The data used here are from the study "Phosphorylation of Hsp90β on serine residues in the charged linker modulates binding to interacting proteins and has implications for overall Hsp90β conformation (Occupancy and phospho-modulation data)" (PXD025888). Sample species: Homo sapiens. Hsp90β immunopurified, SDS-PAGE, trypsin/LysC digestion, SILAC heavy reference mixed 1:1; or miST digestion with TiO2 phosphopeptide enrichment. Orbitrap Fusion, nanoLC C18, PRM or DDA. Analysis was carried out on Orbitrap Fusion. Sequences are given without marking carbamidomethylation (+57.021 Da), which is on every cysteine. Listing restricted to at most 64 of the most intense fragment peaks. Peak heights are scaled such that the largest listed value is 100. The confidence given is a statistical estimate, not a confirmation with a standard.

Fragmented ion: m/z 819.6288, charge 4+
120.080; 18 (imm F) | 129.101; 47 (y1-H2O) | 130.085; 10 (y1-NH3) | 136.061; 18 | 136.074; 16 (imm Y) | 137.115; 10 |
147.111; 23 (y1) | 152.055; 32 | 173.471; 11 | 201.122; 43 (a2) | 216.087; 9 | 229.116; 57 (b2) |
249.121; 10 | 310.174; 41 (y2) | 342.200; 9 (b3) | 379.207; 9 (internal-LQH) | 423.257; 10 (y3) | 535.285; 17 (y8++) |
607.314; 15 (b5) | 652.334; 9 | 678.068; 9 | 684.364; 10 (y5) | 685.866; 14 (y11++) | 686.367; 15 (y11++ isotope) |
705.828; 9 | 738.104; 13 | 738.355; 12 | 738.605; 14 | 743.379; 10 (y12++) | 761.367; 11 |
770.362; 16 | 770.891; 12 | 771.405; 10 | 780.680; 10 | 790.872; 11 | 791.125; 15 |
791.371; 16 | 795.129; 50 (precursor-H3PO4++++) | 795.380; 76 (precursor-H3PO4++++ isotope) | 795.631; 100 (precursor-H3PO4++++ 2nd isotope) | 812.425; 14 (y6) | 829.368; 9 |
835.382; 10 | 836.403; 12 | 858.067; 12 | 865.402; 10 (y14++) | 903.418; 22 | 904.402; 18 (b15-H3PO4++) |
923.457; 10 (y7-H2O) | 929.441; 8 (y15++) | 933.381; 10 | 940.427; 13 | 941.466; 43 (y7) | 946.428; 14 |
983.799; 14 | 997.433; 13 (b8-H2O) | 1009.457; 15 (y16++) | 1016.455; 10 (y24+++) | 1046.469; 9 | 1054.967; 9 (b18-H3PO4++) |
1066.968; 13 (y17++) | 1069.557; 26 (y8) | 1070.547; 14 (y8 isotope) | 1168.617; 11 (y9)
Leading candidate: VELQHIS[Phospho]QKDCQEDDTTVKEQNFLYK [0.99]
Modified residues: phosphorylation on S7
Elemental formula: C137H216N37O52PS
Theoretical neutral mass: 3274.4853 Da
Explained intensity: 68%
Cleavages seen: 17 of 25
Neutral mass: 3274.486 Da